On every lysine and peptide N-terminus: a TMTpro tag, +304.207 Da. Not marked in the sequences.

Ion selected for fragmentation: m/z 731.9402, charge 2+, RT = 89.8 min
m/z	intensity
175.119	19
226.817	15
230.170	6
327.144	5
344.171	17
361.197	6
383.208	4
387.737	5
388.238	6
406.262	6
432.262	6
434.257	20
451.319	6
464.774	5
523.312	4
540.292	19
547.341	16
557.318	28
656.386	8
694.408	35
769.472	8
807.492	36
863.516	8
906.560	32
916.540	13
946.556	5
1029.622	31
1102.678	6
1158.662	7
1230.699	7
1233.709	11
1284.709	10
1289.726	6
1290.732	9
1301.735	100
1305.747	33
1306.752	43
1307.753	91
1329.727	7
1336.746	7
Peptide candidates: {"ELFIVPVWR": "99%"}
Modified residues: only the fixed ones
Calculated monoisotopic mass: 1461.8669 Da
Share of listed intensity explained: 43%
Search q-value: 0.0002
Neutral mass: 1461.866 Da
Order not fixed by the main ion series: P6-V7
Ion assignments:
- y1, 175.119
- y2, 361.197
- y4, 557.318
- y5, 656.386
- y6, 769.472
- y7, 916.540
- y8, 1029.622
- b1, 434.257
- b2, 547.341
- b3, 694.408
- b4, 807.492
- b5, 906.560
- b7, 1102.678
- y2-17, 344.171
- y4-17, 540.292
- a1, 406.262
- internal-PVW, 383.208

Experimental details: The digestion used trypsin. Instrument: Orbitrap Fusion Lumos.